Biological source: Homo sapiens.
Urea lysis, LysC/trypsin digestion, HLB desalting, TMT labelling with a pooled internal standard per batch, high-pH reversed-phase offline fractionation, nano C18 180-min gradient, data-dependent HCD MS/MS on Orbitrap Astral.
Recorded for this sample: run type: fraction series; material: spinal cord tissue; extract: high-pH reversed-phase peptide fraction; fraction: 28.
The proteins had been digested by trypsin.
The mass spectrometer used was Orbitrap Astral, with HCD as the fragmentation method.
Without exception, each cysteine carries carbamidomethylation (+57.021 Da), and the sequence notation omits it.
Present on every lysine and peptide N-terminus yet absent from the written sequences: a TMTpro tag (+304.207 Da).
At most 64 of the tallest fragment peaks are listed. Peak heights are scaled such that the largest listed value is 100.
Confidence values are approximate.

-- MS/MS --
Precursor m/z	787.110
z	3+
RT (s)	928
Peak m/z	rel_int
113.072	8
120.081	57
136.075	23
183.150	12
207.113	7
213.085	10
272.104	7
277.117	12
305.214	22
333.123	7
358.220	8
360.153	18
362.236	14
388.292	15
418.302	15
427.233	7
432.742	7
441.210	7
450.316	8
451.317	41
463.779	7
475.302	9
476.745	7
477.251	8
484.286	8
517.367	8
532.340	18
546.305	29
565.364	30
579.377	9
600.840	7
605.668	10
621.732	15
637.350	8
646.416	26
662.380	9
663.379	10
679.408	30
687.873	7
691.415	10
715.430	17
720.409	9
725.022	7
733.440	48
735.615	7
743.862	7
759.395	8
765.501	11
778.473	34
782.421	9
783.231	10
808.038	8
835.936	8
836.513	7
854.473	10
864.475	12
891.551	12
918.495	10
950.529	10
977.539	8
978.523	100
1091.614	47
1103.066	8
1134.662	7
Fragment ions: 451.317 = y1; 565.364 = y2; 679.408 = y3; 778.473 = y4; 891.551 = y5; 691.415 = y9(2+); 418.302 = b1; 517.367 = b2; 646.416 = b3; 733.440 = b4; 864.475 = b5; 978.523 = b6; 1091.614 = b7; 662.380 = y3-17; 715.430 = b4-18; 950.529 = a6; 277.117 = int. FE; 333.123 = int. SMN; 120.081 = immonium F; 305.214 = whole tag
Match: LVESMNIFETIVNNK
Confidence: 99%
Close rivals: none
Molecular formula: C93[13C]14H177N21[15N]4O31S
Bond coverage: 12 of 14
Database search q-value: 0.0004
Observed mass: 2358.308 Da
Order not fixed by the main ion series: F8-T10